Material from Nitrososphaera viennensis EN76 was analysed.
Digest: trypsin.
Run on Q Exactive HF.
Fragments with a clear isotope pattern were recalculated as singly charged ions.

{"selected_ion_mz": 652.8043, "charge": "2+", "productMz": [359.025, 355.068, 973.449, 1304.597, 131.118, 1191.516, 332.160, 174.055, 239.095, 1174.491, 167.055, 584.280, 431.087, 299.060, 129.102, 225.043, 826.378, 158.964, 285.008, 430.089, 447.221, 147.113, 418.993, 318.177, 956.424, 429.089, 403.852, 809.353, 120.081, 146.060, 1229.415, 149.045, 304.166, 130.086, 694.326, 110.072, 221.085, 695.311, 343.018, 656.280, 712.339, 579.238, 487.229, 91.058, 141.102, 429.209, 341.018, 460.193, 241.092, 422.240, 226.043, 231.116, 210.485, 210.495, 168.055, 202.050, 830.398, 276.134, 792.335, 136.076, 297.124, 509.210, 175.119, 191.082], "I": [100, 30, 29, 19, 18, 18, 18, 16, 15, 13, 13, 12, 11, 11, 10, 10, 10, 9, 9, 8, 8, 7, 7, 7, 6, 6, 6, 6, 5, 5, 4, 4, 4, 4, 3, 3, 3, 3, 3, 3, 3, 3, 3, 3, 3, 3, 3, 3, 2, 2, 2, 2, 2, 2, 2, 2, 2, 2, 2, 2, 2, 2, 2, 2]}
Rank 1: IW[Dioxidation]FNQHEGNK
Confidence in the match: good, 90%
Other contenders: none close
Molecular formula: C58H81N17O18
Precursor error: -0.4 ppm
Bond coverage: 8 of 9
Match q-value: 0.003
From protein: Putative streptogramin lyase (NVIE_003330, A0A060HCR5)
Species: Nitrososphaera viennensis
Residues whose order the peaks leave open: G8-N9
Assignments:
  973.45 y8
  1304.60 p
  1191.52 y9
  332.16 b2
  1174.49 y9-NH3
  584.28 y5
  129.10 y1-H2O
  826.38 y7
  447.22 y4
  147.11 y1
  318.18 y3
  956.42 y8-NH3
  809.35 y7-NH3
  120.08 F immonium
  304.17 a2
  130.09 y1-NH3
  694.33 y6-H2O
  110.07 H immonium
  695.31 y6-NH3
  712.34 y6
  487.23 y8++
  429.21 y4-H2O
  509.21 NQHE internal